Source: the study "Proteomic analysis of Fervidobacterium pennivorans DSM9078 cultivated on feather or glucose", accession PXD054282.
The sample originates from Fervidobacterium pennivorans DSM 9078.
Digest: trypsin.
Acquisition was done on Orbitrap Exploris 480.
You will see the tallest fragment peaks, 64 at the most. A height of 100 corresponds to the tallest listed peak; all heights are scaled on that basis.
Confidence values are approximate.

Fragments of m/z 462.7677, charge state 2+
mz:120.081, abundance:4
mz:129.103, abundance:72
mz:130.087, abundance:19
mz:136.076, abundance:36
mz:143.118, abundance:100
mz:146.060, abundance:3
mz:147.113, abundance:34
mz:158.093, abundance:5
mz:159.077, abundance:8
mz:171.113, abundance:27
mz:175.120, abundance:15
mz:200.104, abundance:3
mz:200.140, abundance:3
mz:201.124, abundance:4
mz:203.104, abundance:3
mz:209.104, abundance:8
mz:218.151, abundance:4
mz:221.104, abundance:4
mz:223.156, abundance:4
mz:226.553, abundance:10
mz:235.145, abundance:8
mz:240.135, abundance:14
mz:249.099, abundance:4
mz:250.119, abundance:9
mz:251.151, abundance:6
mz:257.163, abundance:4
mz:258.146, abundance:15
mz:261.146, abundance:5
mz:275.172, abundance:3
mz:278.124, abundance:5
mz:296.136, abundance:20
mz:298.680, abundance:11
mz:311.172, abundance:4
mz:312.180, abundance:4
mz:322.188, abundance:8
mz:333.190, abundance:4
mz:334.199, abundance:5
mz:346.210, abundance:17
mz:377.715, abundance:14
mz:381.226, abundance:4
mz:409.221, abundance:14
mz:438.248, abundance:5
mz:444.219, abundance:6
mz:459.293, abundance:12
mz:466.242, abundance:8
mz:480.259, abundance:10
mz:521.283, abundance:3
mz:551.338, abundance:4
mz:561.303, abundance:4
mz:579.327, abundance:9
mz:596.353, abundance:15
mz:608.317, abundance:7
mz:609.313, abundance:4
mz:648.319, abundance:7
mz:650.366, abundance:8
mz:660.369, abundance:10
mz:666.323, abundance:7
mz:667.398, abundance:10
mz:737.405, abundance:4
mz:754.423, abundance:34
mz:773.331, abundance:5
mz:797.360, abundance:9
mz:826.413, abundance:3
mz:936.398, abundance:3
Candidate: GLSAHIAQK (confidence 99%)
Mods: none
Monoisotopic mass: 923.5189 Da
Matched intensity: 70%
Protein match: Amidohydrolase (Ferpe_0319, H9UAB7)
Residues: 185-193
Residues the ladder does not order: G1-L2
Peaks accounted for:
- a2, 143.12
- y1-H2O, 129.10
- y7, 754.42
- y1, 147.11
- b2, 171.11
- internal SAH, 296.14
- y1-NH3, 130.09
- y3, 346.21
- y5, 596.35
- b3, 258.15
- y7 2+, 377.72
- internal LSAH, 409.22
- b3-H2O, 240.14
- y4, 459.29
- y5 2+, 298.68
- b6, 579.33
- internal AHI, 322.19
- internal AH, 209.10
- b5, 466.24
- b7, 650.37
- internal SA, 159.08
- internal HI, 251.15
- y6 2+, 334.20
- a5, 438.25
- internal SAH-H2O, 278.12
- internal HI-CO, 223.16
- y2-H2O, 257.16
- b4-H2O, 311.17
- internal LS, 201.12
- internal AQ, 200.10
- y2, 275.17